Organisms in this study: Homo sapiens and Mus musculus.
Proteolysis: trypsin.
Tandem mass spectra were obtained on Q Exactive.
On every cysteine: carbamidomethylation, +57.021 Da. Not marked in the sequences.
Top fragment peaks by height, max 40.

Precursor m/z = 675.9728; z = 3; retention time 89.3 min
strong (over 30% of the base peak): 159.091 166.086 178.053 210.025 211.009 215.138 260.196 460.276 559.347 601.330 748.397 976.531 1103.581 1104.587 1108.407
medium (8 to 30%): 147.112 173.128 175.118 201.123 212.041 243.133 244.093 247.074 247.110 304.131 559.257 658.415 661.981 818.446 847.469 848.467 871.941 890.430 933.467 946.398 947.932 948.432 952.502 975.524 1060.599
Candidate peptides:
- MDNSRDLNM[+15.9949]DCVVAEIK	99%
Modifications: oxidation on M9
Share of listed intensity explained: 22%
Observed mass: 2024.897 Da
Residues whose order the peaks leave open: N3-N8, A14-E15
Assigned peaks: {"y1+": 147.112, "b2+": 247.074, "y2+": 260.196, "y4+": 460.276, "y5+": 559.347, "y6+": 658.415, "y7+": 818.446, "y15++": 890.430, "y8+": 933.467, "b8+": 946.398, "y16++": 947.932, "y16++ iso1": 948.432}